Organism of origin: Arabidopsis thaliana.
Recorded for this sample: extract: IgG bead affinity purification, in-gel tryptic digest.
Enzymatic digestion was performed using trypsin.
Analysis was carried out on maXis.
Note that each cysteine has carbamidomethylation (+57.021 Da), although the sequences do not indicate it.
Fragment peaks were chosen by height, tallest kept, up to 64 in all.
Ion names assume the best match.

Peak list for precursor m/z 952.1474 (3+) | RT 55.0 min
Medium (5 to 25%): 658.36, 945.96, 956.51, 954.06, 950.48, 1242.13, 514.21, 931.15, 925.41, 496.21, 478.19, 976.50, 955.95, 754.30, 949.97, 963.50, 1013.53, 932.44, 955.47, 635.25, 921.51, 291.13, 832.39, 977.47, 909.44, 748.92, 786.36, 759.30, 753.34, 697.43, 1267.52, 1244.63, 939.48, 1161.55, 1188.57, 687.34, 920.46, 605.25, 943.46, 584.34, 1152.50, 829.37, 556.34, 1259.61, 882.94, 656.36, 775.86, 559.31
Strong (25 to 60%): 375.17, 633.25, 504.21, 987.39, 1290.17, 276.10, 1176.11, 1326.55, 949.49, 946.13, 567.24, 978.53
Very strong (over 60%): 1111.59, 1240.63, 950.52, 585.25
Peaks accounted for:
y13^2	748.92
y17^2	956.51
y18^2 +N	1013.53
y20^2 +PV	1111.59
y21^2 +E	1176.11
y22^2 +E	1240.63
y23^2 +V	1290.17
b2 +M(ox)Q	276.10
b3 +V	375.17
b4 +E	504.21
b5 +E	633.25
b7 +PV	829.37
b14^2	786.36
b8-H2O	925.41
b21-NH3^2	1161.55
Rank 1: M(ox)QVEEPVNSNDVGRPEVDTLILLDR (prob. 90%)
Modified residues: oxidation on M1 | Cleavages seen: 8 of 24 | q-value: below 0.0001 | Precursor neutral mass: 2853.420 Da | Stretches of unproven order: M1-Q2, P6-V7, S9-V12, G13-R14, P15-R25